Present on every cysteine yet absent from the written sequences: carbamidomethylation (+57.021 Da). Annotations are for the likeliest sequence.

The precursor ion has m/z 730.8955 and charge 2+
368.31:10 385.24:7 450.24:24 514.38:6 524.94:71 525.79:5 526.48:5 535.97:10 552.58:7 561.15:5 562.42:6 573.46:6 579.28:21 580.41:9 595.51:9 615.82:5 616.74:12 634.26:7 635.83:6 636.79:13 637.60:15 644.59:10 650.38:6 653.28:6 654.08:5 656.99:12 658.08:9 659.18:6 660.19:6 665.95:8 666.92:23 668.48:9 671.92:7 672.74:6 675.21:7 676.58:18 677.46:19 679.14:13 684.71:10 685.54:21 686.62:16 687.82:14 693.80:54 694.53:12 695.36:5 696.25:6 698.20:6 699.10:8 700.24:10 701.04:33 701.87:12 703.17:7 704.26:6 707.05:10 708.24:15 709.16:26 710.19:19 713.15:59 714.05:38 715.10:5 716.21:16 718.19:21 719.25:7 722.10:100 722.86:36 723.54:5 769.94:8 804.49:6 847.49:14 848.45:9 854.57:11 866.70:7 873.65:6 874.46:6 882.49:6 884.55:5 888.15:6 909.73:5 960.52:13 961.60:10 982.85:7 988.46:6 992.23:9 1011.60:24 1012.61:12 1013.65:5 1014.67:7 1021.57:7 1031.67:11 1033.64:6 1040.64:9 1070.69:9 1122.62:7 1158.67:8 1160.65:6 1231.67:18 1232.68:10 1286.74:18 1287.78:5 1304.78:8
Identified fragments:
- 450.24: y3 +FQR
- 579.28: y4 +E
- 524.94: y8^2
- 882.49: b8
- 1011.60: b9 +E
- 1158.67: b10 +F
- 1286.74: b11 +Q
- 847.49: y6-NH3
- 960.52: y7-NH3
- 1160.65: y9-NH3
- 1231.67: y10-NH3
- 385.24: a4
- 722.10: precursor-H2O^2
- 580.41: y4 iso1
- 848.45: y6-NH3 iso1
- 961.60: y7-NH3 iso1
- 1012.61: b9 iso1
- 1232.68: y10-NH3 iso1
- 1287.78: b11 iso1
Sequence: VIAEAIEREFQR, fairly high
Modifications: none
Mass error: -1.3 ppm
Share of listed intensity explained: 29%
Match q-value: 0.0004
Species: Staphylococcus aureus
Residues whose order the peaks leave open: V1-E4, A5-R8

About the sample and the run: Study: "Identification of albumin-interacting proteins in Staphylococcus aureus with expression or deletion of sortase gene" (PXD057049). Sample source (organism): Staphylococcus aureus. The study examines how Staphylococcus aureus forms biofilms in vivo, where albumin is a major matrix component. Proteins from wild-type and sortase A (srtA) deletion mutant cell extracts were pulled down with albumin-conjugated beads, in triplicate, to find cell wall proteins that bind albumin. Protease for the digest: trypsin. How were the spectra acquired? On LTQ Orbitrap Elite, using CID. Fragment m/z values are accurate only to about 0.5.